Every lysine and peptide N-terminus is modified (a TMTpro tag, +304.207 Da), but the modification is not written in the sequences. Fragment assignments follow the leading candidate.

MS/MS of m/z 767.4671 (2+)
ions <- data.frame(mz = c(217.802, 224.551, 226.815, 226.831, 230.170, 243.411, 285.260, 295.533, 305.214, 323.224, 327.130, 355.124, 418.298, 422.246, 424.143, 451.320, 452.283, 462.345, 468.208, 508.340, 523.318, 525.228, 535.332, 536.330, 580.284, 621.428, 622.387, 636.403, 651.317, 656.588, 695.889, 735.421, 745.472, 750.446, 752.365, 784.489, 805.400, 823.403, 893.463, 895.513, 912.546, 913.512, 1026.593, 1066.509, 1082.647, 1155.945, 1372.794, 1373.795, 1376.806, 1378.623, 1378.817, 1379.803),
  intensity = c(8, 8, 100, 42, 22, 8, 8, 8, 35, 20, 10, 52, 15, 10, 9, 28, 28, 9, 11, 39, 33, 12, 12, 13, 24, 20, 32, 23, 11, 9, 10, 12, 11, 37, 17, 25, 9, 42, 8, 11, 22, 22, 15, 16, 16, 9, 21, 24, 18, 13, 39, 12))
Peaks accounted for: [(451.320, "y1"), (508.340, "y2"), (621.428, "y3"), (784.489, "y4"), (912.546, "y5"), (1082.647, "y7"), (452.283, "b1"), (523.318, "b2"), (622.387, "b3"), (750.446, "b4"), (913.512, "b5"), (1026.593, "b6"), (305.214, "tag ion")]
Candidate: FAVQYLGK
Probability: 0.99
PTMs: only the fixed ones
Theoretical neutral mass: 1532.9212 Da
Precursor error: -1.0 ppm
Observed mass: 1532.920 Da

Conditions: Peptides were produced with trypsin as the protease. Instrument of acquisition: Orbitrap Fusion Lumos.